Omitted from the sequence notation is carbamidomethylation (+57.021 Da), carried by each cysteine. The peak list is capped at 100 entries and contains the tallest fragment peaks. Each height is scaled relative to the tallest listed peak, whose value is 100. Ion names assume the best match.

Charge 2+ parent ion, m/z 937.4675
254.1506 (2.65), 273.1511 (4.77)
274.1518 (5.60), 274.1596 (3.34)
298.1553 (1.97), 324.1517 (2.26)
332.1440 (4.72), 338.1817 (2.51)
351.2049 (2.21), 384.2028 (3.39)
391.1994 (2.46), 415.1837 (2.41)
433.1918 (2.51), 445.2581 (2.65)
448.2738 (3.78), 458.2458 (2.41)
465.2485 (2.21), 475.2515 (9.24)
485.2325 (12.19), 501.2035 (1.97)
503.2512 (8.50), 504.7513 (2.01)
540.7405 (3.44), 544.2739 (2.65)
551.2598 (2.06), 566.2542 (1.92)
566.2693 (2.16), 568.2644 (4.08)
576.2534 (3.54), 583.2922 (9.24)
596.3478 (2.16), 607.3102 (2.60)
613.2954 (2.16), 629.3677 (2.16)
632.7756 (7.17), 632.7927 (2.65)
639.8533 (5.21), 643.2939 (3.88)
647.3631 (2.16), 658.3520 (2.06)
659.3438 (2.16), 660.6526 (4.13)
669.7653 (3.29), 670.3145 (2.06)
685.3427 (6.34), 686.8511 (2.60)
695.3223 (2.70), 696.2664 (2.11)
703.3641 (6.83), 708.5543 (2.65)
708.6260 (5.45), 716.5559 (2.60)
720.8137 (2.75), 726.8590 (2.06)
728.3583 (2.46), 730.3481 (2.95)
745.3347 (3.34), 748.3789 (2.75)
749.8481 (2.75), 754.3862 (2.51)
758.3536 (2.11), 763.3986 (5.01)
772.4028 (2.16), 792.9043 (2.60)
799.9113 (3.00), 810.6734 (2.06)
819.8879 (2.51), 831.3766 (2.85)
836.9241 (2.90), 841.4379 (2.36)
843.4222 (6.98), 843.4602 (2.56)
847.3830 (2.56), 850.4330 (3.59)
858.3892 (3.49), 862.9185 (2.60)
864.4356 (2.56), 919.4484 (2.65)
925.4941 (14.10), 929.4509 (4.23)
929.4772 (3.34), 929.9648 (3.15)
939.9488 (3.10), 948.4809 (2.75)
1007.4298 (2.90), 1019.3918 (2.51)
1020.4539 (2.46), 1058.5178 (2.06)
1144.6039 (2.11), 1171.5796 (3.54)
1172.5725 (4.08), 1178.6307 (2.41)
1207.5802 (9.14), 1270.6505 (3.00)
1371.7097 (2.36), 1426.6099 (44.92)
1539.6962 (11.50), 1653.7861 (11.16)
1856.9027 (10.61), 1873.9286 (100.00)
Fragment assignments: 475.2515 -> a6, 485.2325 -> b6-H2O, 503.2512 -> b6, 566.2542 -> y5-NH3, 583.2922 -> y5, 685.3427 -> b8-H2O, 703.3641 -> b8, 730.3481 -> y6, 792.9043 -> y15^2, 799.9113 -> b16^2, 843.4222 -> y7, 925.4941 -> y8-NH3, 1144.6039 -> b12, 1171.5796 -> y10, 1270.6505 -> y11, 1371.7097 -> y12, 1873.9286 -> precursor
Peptide call: TTSGGVTVNDVIFHVAQE, 0.80 or anything else, 0.20
Measured neutral mass: 1872.920 Da

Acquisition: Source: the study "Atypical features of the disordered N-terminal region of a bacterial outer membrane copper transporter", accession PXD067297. Source species: Caulobacter vibrioides NA1000. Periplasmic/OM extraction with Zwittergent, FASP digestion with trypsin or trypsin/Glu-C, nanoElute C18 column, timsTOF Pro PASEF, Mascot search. The sample: strain: NA1000; medium: PYE. Peptides were produced with trypsin as the protease. Instrument: timsTOF Pro.